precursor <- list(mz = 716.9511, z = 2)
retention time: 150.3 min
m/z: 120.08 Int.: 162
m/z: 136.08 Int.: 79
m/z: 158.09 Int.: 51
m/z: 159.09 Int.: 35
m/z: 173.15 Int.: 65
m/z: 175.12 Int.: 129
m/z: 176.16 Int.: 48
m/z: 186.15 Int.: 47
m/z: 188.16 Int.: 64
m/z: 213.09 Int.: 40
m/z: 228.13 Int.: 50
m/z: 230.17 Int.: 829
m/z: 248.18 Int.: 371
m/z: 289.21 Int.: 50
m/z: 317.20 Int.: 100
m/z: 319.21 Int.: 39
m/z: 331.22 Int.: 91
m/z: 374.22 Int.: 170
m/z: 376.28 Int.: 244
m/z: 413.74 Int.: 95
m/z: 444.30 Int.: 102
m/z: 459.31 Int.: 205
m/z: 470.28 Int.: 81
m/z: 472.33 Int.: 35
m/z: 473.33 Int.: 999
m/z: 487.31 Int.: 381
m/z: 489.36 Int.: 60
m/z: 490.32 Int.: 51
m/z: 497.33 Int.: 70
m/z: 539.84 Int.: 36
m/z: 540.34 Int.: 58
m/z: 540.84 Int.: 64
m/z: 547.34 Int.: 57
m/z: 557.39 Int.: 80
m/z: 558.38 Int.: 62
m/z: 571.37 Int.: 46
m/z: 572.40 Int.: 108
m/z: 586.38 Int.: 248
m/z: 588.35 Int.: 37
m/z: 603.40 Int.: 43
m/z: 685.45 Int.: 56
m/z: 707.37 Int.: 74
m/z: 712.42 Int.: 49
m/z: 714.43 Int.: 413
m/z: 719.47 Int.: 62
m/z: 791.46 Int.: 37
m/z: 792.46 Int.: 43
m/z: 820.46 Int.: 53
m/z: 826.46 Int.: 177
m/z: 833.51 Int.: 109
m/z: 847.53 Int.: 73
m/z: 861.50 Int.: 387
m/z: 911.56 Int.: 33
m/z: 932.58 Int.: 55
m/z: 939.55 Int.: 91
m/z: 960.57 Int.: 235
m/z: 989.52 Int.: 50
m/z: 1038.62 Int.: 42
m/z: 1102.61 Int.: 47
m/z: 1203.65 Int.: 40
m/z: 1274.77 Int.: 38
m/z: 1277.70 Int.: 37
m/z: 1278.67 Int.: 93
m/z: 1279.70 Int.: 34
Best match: [+229.1629]-SGLVQFVPK[+229.1629]
Confidence in the match: 0.99
Mods: a TMT 6/10/11-plex tag on the N-terminus and a TMT 6/10/11-plex tag on K9; Elemental formula: C62[13C]8H115N13[15N]2O16; Calculated mass: 1431.8855 Da; Precursor error: +1.5 ppm; Intensity explained: 62%; Protein's organism: Homo sapiens; Neutral mass: 1431.888 Da; Cleavage: one end was not made by the enzyme
Peaks accounted for:
120.08: immonium F
228.13: internal VQ
230.17: tag ion
289.21: a1
317.20: b1
374.22: b2
376.28: y1
459.31: a3
473.33: y2
487.31: b3
558.38: a4
572.40: y3
586.38: b4
714.43: b5
719.47: y4
833.51: a6
847.53: y5
861.50: b6
932.58: a7
960.57: b7

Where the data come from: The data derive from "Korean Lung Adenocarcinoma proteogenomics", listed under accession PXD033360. The sample analysed here came from Homo sapiens. Experimental condition: material: lung tissue; clinical group: never-smoker lung adenocarcinoma without EGFR or ALK alteration; extract: tryptic peptides, high-pH reversed-phase fraction, global proteome; fraction: 24. Peptides were produced with trypsin as the protease. Acquisition details: instrument Q Exactive, fragmentation HCD.